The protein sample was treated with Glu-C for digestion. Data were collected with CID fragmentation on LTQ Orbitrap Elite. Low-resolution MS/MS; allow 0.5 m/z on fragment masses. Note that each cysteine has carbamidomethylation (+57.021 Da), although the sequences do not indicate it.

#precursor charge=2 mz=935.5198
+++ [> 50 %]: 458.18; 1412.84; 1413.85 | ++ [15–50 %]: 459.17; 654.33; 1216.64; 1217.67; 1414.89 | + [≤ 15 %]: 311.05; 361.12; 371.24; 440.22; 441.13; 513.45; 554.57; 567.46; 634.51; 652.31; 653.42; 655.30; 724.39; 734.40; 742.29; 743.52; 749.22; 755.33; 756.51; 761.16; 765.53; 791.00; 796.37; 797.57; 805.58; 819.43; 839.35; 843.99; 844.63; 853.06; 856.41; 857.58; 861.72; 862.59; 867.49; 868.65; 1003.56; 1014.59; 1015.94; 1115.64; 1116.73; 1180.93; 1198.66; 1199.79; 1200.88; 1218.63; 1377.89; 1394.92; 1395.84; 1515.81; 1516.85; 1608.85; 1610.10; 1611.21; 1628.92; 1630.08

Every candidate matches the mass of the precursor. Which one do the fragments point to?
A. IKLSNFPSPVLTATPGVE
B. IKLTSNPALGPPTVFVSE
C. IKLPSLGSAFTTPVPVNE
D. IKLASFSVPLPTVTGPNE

Option C, IKLPSLGSAFTTPVPVNE. Match counts for b and y ions: 3 for A, 5 for B, 18 for C and 6 for D.

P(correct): 99%
Ion assignments:
1412.84 b14+
1413.85 b14+ iso1
458.18 y4+
1216.64 b12+
1217.67 b12+ iso1
654.33 y6+
459.17 y4+ iso1
1014.59 b10+
755.33 y7+
1115.64 b11+
441.13 y4-NH3+
1198.66 b12-H2O+
655.30 y6+ iso1
1515.81 y15+
1395.84 b14-NH3+
867.49 b9+
1116.73 b11+ iso1
796.37 b8+
652.31 b6+
1394.92 b14-H2O+
856.41 y8+
1003.56 y9+
756.51 y7+ iso1
868.65 b9+ iso1
1516.85 y15+ iso1
1608.85 b16+
361.12 y3+
1628.92 y16+
653.42 b6+ iso1
440.22 y4-H2O+
839.35 y8-NH3+
857.58 y8+ iso1